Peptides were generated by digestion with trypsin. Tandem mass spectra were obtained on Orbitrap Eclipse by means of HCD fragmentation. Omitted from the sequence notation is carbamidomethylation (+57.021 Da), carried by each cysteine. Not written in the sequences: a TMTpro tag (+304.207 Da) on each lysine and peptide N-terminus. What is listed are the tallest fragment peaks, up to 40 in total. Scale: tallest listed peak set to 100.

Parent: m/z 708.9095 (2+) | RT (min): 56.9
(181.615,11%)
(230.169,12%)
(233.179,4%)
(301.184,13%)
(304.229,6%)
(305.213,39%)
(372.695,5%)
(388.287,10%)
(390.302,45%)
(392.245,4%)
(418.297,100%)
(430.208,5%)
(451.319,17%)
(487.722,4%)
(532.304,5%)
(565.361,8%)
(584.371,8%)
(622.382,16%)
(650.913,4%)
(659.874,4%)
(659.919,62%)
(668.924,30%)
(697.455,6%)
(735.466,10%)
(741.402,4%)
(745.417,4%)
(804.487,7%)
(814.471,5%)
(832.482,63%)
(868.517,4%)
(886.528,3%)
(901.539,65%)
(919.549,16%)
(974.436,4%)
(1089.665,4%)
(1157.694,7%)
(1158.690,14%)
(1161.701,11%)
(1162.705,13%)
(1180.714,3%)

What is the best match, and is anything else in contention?
LPS(ph)LGNK - 99%

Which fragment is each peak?
305.213 [tag ion]; 390.302 [a1]; 418.297 [b1]; 451.319 [y1]; 565.361 [y2]; 584.371 [b3-H3PO4]; 622.382 [y3]; 659.919 [parent-H3PO4++]; 697.455 [b4-H3PO4]; 735.466 [y4]; 804.487 [y5-H3PO4]; 868.517 [b6-H3PO4]; 901.539 [y6-H3PO4]

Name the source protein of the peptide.
Cystine/glutamate transporter (SLC7A11, Q9UPY5), residues 24 to 30.

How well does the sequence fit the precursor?
Referenced to the computed m/z of 708.9090, the error is +0.7 ppm.